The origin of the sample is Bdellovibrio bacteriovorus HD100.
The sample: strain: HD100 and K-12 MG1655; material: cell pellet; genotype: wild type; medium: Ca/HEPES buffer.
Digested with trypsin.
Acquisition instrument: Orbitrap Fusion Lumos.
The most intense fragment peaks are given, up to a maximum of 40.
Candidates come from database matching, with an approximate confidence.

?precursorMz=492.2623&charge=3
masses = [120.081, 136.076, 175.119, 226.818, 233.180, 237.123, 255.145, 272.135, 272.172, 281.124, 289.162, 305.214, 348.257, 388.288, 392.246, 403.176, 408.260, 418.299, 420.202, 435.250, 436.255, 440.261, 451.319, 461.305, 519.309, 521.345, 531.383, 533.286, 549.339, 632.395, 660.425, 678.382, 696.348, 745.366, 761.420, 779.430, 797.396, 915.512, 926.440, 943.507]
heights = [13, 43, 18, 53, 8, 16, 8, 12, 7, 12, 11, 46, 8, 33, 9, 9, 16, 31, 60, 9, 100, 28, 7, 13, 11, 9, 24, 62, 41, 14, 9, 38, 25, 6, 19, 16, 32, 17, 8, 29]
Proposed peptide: (tmtpro)-MIETYLMNR [99%]
Chemical formula: C58[13C]7H108N14[15N]2O18S2
Theoretical neutral mass: 1473.7644 Da
Share of listed intensity explained: 61%
Backbone bonds with an ion: 8 of 8
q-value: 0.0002
Organism: Bdellovibrio bacteriovorus
Observed mass: 1473.765 Da
Order not shown by the fragments: none
Fragment annotation: y1 = 175.119; y2 = 289.162; y3 = 420.202; y4 = 533.286; y5 = 696.348; y6 = 797.396; y7 = 926.440; b1 = 436.255; b2 = 549.339; b3 = 678.382; b4 = 779.430; y2-NH3 = 272.135; y3-NH3 = 403.176; b4-H2O = 761.420; a1 = 408.260; a2 = 521.345; Y immonium = 136.076; intact tag = 305.214